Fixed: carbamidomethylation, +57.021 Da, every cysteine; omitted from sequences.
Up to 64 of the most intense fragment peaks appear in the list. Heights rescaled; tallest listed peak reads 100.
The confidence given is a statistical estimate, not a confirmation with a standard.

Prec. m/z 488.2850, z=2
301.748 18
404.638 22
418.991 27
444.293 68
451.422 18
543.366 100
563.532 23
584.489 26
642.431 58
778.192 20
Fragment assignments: 444.293 [y3]; 543.366 [y4]; 642.431 [y5]
Best hit: EGFVVK[Acetyl]VR
Probability correct: 0.90
Lower-ranked matches: none in contention
Mods: acetylation on K6
Formula: C45H74N12O12
Calculated monoisotopic mass: 974.5549 Da
Mass error: +0.5 ppm
Share of listed intensity explained: 59%
Cleavages seen: 3 of 7
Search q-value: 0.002
Measured neutral mass: 974.555 Da
Order taken from the database: E1-F3, K6-R8

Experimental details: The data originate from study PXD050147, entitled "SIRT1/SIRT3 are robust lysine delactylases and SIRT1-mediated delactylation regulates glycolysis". The sample comes from Homo sapiens. Recorded for this sample: strain: HepG2; material: cells; health: hepatoblastoma; genotype: wild type; extract: lysine acetylation peptide enrichment (pan anti-Kac). Peptides were produced with trypsin as the protease. Tandem mass spectra were obtained on Q Exactive HF by means of HCD fragmentation.